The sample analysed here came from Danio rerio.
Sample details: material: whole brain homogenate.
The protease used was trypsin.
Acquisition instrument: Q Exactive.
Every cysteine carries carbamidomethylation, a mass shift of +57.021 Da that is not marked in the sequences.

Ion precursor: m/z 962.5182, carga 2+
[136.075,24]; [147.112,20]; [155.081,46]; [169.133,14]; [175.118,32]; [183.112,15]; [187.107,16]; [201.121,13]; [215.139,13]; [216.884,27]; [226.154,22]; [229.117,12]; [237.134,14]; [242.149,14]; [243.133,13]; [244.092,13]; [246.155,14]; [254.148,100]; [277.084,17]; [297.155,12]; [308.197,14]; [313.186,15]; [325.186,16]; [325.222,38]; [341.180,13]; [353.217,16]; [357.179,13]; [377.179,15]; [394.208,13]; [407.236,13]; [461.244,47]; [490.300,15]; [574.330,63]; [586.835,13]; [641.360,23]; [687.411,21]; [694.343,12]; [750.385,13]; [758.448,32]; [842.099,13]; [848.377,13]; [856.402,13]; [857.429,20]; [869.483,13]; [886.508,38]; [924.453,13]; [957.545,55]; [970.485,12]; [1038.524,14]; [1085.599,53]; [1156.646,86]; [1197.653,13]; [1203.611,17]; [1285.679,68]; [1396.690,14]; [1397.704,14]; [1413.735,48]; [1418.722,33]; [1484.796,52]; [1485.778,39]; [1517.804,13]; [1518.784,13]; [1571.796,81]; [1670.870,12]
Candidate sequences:
  GPVVSAQEAQAQAILSQAR (very high, 99%)
PTMs: none; Formula: C81H138N26O28; Mass error: +2.3 ppm; Matched intensity: 60%; Species: Danio rerio
Assignments: 155.081 -> b2 | 175.118 -> y1 | 183.112 -> int(LS-H2O) | 187.107 -> int(VS) | 201.121 -> int(LS) | 226.154 -> a3 | 246.155 -> y2 | 254.148 -> b3 | 313.186 -> int(QAI) | 325.222 -> a4 | 353.217 -> b4 | 461.244 -> y4 | 574.330 -> y5 | 687.411 -> y6 | 750.385 -> b8-H2O | 758.448 -> y7 | 869.483 -> y8-NH3 | 886.508 -> y8 | 957.545 -> y9 | 1038.524 -> b11 | 1085.599 -> y10 | 1156.646 -> y11 | 1285.679 -> y12 | 1413.735 -> y13 | 1571.796 -> y15 | 1670.870 -> y16